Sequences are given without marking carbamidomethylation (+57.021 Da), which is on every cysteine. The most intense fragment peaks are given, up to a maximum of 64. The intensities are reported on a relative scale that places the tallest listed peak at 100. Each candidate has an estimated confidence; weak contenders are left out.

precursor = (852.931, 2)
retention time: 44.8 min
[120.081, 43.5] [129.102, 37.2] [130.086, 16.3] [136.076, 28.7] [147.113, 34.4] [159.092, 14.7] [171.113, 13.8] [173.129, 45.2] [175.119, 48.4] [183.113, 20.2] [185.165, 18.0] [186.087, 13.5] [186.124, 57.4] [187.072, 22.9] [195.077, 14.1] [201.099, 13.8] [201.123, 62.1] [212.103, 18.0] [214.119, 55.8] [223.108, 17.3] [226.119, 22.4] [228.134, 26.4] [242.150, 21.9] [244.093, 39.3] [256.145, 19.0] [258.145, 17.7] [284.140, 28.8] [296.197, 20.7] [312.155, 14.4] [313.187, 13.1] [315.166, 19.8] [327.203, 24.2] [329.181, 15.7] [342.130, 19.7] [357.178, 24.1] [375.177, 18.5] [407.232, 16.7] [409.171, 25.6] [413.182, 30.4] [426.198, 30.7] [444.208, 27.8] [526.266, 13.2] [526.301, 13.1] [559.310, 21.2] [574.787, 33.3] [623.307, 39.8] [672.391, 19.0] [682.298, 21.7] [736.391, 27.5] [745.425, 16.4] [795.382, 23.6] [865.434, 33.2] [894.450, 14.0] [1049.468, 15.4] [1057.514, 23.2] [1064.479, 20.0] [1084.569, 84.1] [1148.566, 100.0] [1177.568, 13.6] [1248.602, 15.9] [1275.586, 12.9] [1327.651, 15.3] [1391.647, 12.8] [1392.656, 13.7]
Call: ISLGGEPWELSEM(+15.99)IK (0.99)
Elemental formula: C76H121N17O25S
Theoretical neutral mass: 1703.8440 Da
Explained intensity: 50%
Backbone bonds with an ion: 9 of 14
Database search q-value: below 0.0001
Protein's organism: Aliivibrio salmonicida
Neutral mass: 1703.847 Da
Ion assignments:
1148.57 y9
1084.57 y9-CH4SO
201.12 b2
173.13 a2
623.31 y5
244.09 int(GGE)
129.10 y1-H2O
147.11 y1
574.79 y9++
865.43 y7
413.18 int(EPW)
736.39 y6
228.13 int(LGG)
357.18 int(LGGE)
559.31 y5-CH4SO
296.20 b3-H2O
183.11 b2-H2O
315.17 int(SLGG)
672.39 y6-CH4SO
258.15 int(SLG)
407.23 y3
130.09 y1-NH3
1327.65 y12-CH4SO
159.09 imm(W)
1392.66 y12 iso1
526.27 y8++
1391.65 y12

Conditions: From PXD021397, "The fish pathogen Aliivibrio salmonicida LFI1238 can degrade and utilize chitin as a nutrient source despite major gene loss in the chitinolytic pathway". In terms of species, the sample is from Aliivibrio salmonicida LFI1238. Conditions of this sample: strain: LFI1238; medium: minimal medium with 1% beta-chitin as sole carbon source; time: mid-exponential phase. Peptides were generated by digestion with trypsin. The instrument in this experiment was Q Exactive; ions were fragmented by HCD.